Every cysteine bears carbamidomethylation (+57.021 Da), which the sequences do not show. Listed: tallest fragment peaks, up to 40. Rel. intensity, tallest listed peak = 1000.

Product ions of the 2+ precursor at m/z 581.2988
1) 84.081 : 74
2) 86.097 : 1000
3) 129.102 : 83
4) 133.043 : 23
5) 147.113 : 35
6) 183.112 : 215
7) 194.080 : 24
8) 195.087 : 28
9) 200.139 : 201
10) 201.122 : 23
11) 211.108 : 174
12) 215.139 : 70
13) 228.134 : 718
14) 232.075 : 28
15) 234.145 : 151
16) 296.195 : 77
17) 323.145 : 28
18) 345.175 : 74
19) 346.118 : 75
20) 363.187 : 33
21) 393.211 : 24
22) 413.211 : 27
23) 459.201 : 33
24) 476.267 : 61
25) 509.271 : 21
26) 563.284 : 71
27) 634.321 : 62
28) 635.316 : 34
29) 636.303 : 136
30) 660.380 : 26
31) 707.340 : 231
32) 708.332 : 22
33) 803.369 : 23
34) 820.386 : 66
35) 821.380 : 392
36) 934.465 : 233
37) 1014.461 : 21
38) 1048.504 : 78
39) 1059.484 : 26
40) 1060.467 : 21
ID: LNINACLQ[Deamidated]SK
Assignment confidence: firm
Mods: deamidation on Q8 | Formula: C48H84N14O17S | Theoretical neutral mass: 1160.5860 Da | Error: -2.5 ppm | Share of listed intensity explained: 83% | Bond coverage: 9 of 9
Peak annotations:
m/z 84.081: Imm-K-NH3
m/z 86.097: Imm-L/I
m/z 129.102: y1-H2O
m/z 133.043: Imm-C(cam)
m/z 147.113: y1
m/z 200.139: a2
m/z 211.108: b2-NH3
m/z 228.134: b2
m/z 232.075: internal-AC
m/z 234.145: y2
m/z 345.175: y3-H2O
m/z 346.118: internal-NAC
m/z 363.187: y3
m/z 413.211: internal-NINA
m/z 459.201: internal-INAC
m/z 476.267: y4
m/z 509.271: b5-NH3
m/z 636.303: y5
m/z 707.340: y6
m/z 708.332: y6 isotope
m/z 803.369: y7-H2O
m/z 821.380: y7
m/z 934.465: y8
m/z 1048.504: y9

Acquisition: The sample originates from Xenopus tropicalis. Recorded for this sample: material: whole embryo lysate, soluble fraction; genotype: wild type; treatment: uninjected control; time: stage 12. What were the spectra measured on? LTQ Orbitrap Elite.